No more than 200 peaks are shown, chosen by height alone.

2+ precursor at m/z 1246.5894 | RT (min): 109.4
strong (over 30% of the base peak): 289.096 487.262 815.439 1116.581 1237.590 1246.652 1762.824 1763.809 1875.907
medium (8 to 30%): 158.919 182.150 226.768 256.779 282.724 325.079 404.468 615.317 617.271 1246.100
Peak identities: y5 487.26, y6 615.32, y8 815.44, y11 1116.58, y17 1762.82, y18 1875.91, b5 617.27, precursor-18^2 1237.59, internal QC(cam) 289.10
Proposed sequence: SQC(cam)QLIDSSEDLGMISIQGPASR 90%
Modifications: carbamidomethylation on C3
Chemical formula: C101H170N30O39S2
Explained intensity: 52%
Bond coverage: 6 of 22
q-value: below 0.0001
Source protein: Sarcosine dehydrogenase, mitochondrial (SARDH, Q9UL12)
Protein positions: 669-691
Measured neutral mass: 2491.164 Da
Order not fixed by the main ion series: S1-L5, D7-L12, G13-I15, S16-I17, G19-R23

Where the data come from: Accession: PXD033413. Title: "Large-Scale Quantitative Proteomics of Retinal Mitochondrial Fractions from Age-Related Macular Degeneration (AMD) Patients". Taxon: Homo sapiens. Experimental condition: material: retinal pigment epithelium, organelle-enriched fraction; clinical group: no AMD (Minnesota Grading System stage 1). Protein cleavage by trypsin. Spectra from Orbitrap Fusion Lumos.